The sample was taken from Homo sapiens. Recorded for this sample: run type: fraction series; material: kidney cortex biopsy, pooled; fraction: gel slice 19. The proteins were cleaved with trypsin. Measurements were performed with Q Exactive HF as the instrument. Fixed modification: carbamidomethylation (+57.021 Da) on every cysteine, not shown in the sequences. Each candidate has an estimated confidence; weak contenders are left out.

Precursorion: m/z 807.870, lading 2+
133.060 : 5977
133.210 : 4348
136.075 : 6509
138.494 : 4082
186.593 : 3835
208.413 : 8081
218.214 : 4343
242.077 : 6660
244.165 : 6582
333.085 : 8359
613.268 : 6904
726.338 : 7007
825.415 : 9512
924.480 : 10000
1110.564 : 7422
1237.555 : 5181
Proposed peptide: DCGATWVVLGHS[Formyl]ER (0.35)
Labelled peaks: b3 333.085 | y5 613.268 | y7 825.415 | y8 924.480 | y9 1110.564